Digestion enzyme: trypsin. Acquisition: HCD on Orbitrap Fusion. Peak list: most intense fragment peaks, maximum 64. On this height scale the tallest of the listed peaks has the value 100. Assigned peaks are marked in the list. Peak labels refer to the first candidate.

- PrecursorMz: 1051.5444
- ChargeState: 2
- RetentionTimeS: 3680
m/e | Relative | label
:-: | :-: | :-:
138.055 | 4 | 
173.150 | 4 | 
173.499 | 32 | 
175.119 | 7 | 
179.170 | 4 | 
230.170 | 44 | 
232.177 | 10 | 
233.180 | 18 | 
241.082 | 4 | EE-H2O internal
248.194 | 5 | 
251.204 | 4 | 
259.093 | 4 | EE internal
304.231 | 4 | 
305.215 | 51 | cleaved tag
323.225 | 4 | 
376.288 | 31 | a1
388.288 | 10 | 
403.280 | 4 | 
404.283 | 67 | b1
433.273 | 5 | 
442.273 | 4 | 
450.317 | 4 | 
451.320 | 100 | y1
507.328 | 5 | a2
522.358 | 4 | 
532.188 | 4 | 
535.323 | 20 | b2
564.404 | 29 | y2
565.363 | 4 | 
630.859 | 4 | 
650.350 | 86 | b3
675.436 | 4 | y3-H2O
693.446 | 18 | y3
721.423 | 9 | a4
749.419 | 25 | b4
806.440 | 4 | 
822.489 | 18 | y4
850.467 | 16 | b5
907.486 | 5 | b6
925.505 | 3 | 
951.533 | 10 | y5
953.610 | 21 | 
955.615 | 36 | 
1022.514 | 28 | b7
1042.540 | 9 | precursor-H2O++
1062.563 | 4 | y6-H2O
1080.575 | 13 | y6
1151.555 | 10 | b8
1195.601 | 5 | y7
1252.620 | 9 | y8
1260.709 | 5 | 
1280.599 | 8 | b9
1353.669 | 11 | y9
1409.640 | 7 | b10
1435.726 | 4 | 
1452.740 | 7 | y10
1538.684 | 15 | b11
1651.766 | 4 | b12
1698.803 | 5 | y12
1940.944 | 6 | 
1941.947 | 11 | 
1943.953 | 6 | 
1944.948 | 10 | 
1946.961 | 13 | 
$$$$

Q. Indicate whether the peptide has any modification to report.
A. Yes (a TMTpro tag on the N-terminus and a TMTpro tag on K13).

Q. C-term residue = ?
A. Lysine [K].

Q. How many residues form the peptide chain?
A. 13 amino acid residues.

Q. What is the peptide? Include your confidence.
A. (tmtpro)-VMDVTGDEEEEIK(tmtpro) - 99%

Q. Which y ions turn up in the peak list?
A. y1, y2, y3, y4, y5, y6, y7, y8, y9, y10 and y12.

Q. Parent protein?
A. non-specific serine/threonine protein kinase (Tnik, A0A0G2K490), residues 55 to 67.

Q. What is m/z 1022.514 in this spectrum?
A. mz=1022.514; ion=b7; description=the first 7 residues (VMDVTGD), charge 1+

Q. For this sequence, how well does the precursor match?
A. Against the calculated m/z of 1051.5446, the error is -0.2 ppm.